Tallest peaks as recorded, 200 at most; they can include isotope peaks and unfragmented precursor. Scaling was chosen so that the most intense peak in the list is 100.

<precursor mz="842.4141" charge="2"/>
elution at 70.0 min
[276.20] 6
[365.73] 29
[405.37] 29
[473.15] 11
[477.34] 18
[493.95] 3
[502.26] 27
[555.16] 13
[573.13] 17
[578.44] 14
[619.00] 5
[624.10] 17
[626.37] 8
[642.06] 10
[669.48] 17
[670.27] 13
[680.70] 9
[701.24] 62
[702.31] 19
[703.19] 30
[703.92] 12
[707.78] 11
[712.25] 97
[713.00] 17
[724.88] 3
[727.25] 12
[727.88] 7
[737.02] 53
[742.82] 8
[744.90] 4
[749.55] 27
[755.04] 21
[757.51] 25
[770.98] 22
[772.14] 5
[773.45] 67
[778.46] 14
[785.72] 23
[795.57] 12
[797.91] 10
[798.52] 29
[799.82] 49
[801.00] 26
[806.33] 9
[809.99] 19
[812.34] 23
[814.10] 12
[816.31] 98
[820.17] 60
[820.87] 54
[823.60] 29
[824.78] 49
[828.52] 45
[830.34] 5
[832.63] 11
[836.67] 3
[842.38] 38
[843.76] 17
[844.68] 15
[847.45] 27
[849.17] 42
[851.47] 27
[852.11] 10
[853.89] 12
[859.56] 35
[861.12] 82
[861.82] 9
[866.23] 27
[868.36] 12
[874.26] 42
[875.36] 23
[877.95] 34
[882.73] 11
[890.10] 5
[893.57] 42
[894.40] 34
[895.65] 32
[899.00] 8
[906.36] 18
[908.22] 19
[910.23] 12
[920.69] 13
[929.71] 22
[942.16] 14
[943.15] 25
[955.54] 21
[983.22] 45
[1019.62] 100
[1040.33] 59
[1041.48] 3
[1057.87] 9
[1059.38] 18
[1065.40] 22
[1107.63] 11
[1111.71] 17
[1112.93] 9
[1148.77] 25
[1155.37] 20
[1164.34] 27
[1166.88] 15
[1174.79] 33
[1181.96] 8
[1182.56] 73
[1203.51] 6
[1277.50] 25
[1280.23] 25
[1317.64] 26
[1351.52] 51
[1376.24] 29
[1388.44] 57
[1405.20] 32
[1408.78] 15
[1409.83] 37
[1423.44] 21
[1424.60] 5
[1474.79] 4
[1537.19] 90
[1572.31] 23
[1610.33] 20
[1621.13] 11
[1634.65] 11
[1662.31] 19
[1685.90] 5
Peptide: FISYDEIDKAPEEK
Confidence: 0.90
Other contenders: none
Calculated monoisotopic mass: 1682.8039 Da
Explained intensity: 17%
Bonds covered: 7 of 13
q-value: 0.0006
Protein's organism: Desulfovibrio falkowii
Neutral mass: 1682.814 Da
Fragment assignments:
816.31: y7+
712.25: y12++
1182.56: b10+
701.24: y6+
983.22: b8+
502.26: y4+
1423.44: y12+
702.31: y6+ isotope
573.13: y5+
1408.78: b12+
555.16: y5-H2O+
727.25: a6+
868.36: b7+
626.37: b5+
276.20: y2+
1424.60: y12+ isotope

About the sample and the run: The sample material stems from Desulfovibrio falkowii. The sample: strain: G11 (DSM 7057); material: cells; medium: heterotrophic (acetate/H2/CO2/sulphate); time: late exponential phase. Proteins were cut into peptides with trypsin. Recorded with CID fragmentation (instrument: LTQ Orbitrap). Fragment masses are of low resolution, good to about 0.5 m/z.